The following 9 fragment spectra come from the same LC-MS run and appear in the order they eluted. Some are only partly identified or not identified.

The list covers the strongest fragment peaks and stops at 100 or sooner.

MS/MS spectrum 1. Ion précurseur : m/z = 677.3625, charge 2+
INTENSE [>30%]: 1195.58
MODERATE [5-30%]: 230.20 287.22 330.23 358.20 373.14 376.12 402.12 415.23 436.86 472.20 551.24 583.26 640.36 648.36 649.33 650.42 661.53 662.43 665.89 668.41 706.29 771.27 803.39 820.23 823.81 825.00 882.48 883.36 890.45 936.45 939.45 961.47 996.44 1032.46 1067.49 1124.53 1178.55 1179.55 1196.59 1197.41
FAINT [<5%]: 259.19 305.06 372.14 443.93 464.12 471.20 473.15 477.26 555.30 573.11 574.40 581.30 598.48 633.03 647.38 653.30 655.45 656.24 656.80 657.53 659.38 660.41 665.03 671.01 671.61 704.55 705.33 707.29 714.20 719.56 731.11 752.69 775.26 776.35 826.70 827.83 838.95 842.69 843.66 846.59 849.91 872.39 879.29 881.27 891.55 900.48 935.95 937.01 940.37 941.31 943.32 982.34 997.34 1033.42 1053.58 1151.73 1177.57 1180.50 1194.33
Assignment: (+229.16)-GAGPAGYSAAFR
Chance of being right: 0.99
Marked peaks: 259.19 [a1], 287.22 [b1], 330.23 [a2], 358.20 [b2], 415.23 [b3], 551.24 [y5], 555.30 [a5], 583.26 [b5], 640.36 [b6], 668.41 [p-H2O++], 771.27 [y7], 803.39 [b7], 872.39 [b8-H2O], 890.45 [b8], 891.55 [b8 13C], 939.45 [y9], 940.37 [y9 13C], 961.47 [b9], 996.44 [y10], 997.34 [y10 13C], 1032.46 [b10], 1033.42 [b10 13C], 1067.49 [y11], 1179.55 [b11], 1180.50 [b11 13C]

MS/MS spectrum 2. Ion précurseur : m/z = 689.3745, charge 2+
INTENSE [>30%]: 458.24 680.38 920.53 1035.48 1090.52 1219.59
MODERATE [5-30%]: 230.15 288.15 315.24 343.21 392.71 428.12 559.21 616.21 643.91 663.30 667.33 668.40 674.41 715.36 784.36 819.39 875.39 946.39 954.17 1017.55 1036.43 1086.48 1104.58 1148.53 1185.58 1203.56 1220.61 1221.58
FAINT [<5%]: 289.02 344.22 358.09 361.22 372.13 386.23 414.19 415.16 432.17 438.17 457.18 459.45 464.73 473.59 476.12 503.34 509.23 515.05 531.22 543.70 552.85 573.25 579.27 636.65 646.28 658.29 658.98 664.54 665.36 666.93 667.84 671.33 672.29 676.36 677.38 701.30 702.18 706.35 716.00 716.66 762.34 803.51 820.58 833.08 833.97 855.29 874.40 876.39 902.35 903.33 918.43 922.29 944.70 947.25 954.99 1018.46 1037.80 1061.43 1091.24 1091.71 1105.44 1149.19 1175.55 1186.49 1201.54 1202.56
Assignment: (+229.16)-IDTGVC(+57.02)AASVR
Chance of being right: 0.99
Marked peaks: 315.24 [a1], 343.21 [b1], 415.16 [y4-NH3], 458.24 [b2], 503.34 [y5], 559.21 [b3], 616.21 [b4], 663.30 [y6], 680.38 [p-H2O++], 715.36 [b5], 762.34 [y7], 819.39 [y8], 820.58 [y8 13C], 875.39 [b6], 876.39 [b6 13C], 902.35 [y9-H2O], 903.33 [y9-H2O 13C], 920.53 [y9], 946.39 [b7], 947.25 [b7 13C], 1017.55 [b8], 1035.48 [y10], 1036.43 [y10 13C], 1086.48 [b9-H2O], 1104.58 [b9], 1105.44 [b9 13C], 1185.58 [b10-H2O], 1186.49 [b10-H2O 13C], 1203.56 [b10]

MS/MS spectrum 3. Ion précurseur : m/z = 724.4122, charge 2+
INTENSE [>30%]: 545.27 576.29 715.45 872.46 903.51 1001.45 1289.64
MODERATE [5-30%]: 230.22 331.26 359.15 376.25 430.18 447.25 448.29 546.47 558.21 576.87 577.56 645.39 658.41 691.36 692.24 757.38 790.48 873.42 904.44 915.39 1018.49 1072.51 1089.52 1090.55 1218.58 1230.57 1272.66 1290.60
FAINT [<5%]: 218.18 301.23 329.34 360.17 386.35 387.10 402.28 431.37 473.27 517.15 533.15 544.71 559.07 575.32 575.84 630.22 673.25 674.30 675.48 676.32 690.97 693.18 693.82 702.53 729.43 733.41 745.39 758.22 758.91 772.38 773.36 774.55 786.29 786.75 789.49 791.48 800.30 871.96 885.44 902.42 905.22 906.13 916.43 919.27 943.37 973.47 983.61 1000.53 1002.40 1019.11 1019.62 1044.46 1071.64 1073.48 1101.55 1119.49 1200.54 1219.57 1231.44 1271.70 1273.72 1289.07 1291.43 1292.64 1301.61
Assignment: (+229.16)-EADLVDEAK(+229.16)
Chance of being right: 0.99
Marked peaks: 331.26 [a1], 359.15 [b1], 360.17 [b1 13C], 376.25 [y1], 402.28 [a2], 430.18 [b2], 431.37 [b2 13C], 447.25 [y2], 448.29 [y2 13C], 545.27 [b3], 546.47 [b3 13C], 576.29 [y3], 658.41 [b4], 674.30 [y4-NH3], 691.36 [y4], 692.24 [y4 13C], 715.45 [p-H2O++], 757.38 [b5], 758.22 [b5 13C], 772.38 [y5-H2O], 773.36 [y5-NH3], 790.48 [y5], 791.48 [y5 13C], 872.46 [b6], 873.42 [b6 13C], 903.51 [y6], 904.44 [y6 13C], 1000.53 [y7-H2O], 1001.45 [b7], 1002.40 [b7 13C], 1018.49 [y7], 1072.51 [b8], 1073.48 [b8 13C], 1089.52 [y8], 1090.55 [y8 13C]

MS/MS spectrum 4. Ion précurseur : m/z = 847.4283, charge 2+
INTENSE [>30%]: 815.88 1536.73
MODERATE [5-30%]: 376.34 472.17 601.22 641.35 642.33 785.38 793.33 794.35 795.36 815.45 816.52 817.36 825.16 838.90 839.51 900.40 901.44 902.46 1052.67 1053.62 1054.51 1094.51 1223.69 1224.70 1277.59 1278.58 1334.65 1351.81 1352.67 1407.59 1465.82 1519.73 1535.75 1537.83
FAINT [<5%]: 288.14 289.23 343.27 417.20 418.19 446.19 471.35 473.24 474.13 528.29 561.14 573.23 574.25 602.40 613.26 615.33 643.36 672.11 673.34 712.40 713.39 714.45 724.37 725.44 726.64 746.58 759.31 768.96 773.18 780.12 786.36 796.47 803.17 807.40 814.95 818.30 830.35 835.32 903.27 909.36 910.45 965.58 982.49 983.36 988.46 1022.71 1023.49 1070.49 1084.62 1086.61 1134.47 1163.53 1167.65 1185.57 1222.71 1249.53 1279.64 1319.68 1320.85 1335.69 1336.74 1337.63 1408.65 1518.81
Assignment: (+229.16)-GANEAIDFN(+0.98)DELR
Chance of being right: 0.60
Next best: none of these, probability 0.40
Marked peaks: 288.14 [y2], 417.20 [y3], 472.17 [b3], 573.23 [a4], 601.22 [b4], 602.40 [b4 13C], 785.38 [b6], 786.36 [b6 13C], 794.35 [y6], 900.40 [b7], 909.36 [y7], 1277.59 [b10], 1407.59 [y12], 1408.65 [y12 13C], 1519.73 [b12]

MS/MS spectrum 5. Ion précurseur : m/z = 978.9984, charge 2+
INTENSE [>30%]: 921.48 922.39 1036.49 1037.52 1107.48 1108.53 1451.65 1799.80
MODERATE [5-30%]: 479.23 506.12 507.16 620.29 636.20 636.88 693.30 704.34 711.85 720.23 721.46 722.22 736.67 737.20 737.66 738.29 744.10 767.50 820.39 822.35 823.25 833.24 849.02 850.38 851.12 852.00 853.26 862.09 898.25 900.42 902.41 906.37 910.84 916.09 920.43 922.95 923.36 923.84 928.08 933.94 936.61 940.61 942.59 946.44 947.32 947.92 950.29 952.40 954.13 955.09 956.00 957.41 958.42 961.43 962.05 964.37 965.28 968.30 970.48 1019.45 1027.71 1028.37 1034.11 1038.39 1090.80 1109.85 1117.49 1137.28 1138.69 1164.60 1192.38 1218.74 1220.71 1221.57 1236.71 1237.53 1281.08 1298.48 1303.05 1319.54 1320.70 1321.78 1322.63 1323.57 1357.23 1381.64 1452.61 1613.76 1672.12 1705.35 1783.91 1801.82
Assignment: (+229.16)-GGYETIADTVTNPAYR
Chance of being right: 0.99
Marked peaks: 479.23 [a3], 506.12 [y4], 620.29 [y5], 636.20 [b4], 704.34 [y6-NH3], 721.46 [y6], 737.20 [b5], 820.39 [y7], 822.35 [a6], 850.38 [b6], 921.48 [y8 or b7], 1036.49 [y9], 1107.48 [y10], 1218.74 [b10-H2O], 1220.71 [y11], 1236.71 [b10], 1321.78 [y12], 1322.63 [y12 13C], 1451.65 [b12], 1452.61 [b12 13C], 1613.76 [y14]

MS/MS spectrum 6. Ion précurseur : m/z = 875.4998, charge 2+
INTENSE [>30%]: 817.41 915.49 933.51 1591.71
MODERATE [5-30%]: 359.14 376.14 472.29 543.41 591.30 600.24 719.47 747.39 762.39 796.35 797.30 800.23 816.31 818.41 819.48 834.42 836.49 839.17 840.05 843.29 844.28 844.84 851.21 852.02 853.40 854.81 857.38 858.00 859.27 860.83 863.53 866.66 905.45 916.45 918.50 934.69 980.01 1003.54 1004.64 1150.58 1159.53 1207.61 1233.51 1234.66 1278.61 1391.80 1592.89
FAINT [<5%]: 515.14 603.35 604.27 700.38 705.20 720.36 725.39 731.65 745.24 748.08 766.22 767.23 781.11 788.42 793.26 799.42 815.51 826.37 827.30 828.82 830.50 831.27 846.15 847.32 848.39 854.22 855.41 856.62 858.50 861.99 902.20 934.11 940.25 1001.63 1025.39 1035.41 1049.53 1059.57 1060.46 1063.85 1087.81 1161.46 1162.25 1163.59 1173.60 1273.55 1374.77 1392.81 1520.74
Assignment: (+229.16)-ELAGFSVPENTK(+229.16)
Chance of being right: 0.99
Marked peaks: 359.14 [b1], 376.14 [y1], 472.29 [b2], 543.41 [b3], 591.30 [y3], 600.24 [b4], 719.47 [a5], 720.36 [y4], 747.39 [b5], 799.42 [y5-H2O], 816.31 [b6-H2O], 817.41 [y5], 818.41 [y5 13C], 834.42 [b6], 866.66 [p-H2O++], 905.45 [a7], 915.49 [b7-H2O], 916.45 [y6], 933.51 [b7], 1003.54 [y7], 1004.64 [y7 13C], 1150.58 [y8], 1159.53 [b9], 1207.61 [y9], 1273.55 [b10], 1278.61 [y10], 1391.80 [y11], 1392.81 [y11 13C]

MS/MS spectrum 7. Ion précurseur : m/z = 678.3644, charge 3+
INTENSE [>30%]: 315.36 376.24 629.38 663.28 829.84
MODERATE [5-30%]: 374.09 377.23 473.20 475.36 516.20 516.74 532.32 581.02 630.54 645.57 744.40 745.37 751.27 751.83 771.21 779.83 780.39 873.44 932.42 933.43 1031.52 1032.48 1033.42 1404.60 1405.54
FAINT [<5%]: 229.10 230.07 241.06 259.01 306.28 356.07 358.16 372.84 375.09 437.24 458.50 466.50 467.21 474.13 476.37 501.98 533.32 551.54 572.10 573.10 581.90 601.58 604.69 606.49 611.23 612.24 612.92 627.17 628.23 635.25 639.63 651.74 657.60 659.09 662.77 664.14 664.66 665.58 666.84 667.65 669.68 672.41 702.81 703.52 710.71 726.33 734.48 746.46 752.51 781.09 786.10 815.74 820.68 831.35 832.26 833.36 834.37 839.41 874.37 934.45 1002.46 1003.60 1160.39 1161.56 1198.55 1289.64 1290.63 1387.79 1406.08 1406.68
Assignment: (+229.16)-PMDPYVVEEDPGVK(+229.16)
Chance of being right: 0.99
Marked peaks: 315.36 [y4++], 372.84 [y5++], 376.24 [y1], 377.23 [y1 13C], 475.36 [y2], 476.37 [y2 13C], 516.20 [b7++], 532.32 [y3], 533.32 [y3 13C], 581.02 [b8++], 629.38 [y4], 630.54 [y4 13C], 645.57 [b9++], 702.81 [b10++], 744.40 [y5], 745.37 [y5 13C], 751.83 [b11++], 829.84 [b13++], 833.36 [b5], 873.44 [y6], 874.37 [y6 13C], 932.42 [b6], 933.43 [b6 13C], 1002.46 [y7], 1031.52 [b7], 1032.48 [b7 13C], 1289.64 [b9], 1290.63 [b9 13C], 1404.60 [b10]

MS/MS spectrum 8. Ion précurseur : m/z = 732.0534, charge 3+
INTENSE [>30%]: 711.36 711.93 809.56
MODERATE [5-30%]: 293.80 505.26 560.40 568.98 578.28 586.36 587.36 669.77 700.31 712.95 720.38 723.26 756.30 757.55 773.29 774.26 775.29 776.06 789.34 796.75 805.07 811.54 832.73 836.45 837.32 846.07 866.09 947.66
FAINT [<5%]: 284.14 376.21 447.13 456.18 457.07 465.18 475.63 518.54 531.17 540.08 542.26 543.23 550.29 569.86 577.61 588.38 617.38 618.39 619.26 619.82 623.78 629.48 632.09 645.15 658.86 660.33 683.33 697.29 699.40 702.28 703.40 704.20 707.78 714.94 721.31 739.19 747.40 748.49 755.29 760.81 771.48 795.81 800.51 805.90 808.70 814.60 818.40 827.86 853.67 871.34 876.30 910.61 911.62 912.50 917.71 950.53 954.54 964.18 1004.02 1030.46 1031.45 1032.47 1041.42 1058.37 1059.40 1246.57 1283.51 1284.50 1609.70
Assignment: NGDMLNQPSTPQPDIPLK(+229.16)
Chance of being right: 0.99
Marked peaks: 293.80 [y3++], 376.21 [y1], 531.17 [b5], 568.98 [y8++], 578.28 [b11++], 586.36 [y3], 587.36 [y3 13C], 645.15 [b6], 699.40 [y4], 711.36 [y11++], 755.29 [b7-H2O], 756.30 [b7-NH3], 773.29 [b7], 774.26 [b7 13C], 805.07 [b15++], 832.73 [y13++], 911.62 [y6], 912.50 [y6 13C], 1058.37 [b10], 1059.40 [b10 13C], 1283.51 [b12], 1284.50 [b12 13C]

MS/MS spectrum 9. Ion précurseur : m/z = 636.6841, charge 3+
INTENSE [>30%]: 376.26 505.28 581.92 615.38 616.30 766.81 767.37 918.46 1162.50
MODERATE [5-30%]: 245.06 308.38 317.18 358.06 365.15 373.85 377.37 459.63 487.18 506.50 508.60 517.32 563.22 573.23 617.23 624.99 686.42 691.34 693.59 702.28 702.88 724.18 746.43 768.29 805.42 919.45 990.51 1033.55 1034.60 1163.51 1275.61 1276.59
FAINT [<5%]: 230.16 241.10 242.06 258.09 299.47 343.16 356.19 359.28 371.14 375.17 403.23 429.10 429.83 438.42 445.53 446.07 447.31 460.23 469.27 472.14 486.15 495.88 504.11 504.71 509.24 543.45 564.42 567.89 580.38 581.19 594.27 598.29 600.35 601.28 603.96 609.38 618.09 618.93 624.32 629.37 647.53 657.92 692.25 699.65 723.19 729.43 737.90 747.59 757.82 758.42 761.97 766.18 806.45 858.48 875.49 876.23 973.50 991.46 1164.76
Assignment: (+229.16)-FWQNLDELQEK(+229.16)
Chance of being right: 0.99
Marked peaks: 317.18 [y3++], 373.85 [y4++], 376.26 [y1], 377.37 [y1 13C], 438.42 [y5++], 459.63 [b5++], 495.88 [y6++], 505.28 [y2], 517.32 [b6++], 563.22 [b2], 564.42 [b2 13C], 573.23 [b7-H2O++ or b7-NH3++], 581.92 [b7++], 615.38 [y3-H2O], 616.30 [y3-NH3], 617.23 [y3-NH3 13C], 691.34 [b3], 692.25 [b3 13C], 702.28 [b9++], 729.43 [y4-NH3], 746.43 [y4], 747.59 [y4 13C], 767.37 [b10++], 805.42 [b4], 806.45 [b4 13C], 858.48 [y5-NH3], 875.49 [y5], 918.46 [b5], 919.45 [b5 13C], 990.51 [y6], 991.46 [y6 13C], 1033.55 [b6], 1034.60 [b6 13C], 1162.50 [b7], 1163.51 [b7 13C], 1275.61 [b8], 1276.59 [b8 13C]

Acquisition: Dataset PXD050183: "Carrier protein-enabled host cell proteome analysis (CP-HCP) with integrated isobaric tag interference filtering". Biological source: Escherichia coli. Sample details: strain: DH5-alpha; material: cell lysate digest; medium: LB broth. Proteolysis: trypsin. Instrument used: Orbitrap Fusion. Fragmentation used: CID. Low-resolution MS/MS; allow 0.5 m/z on fragment masses.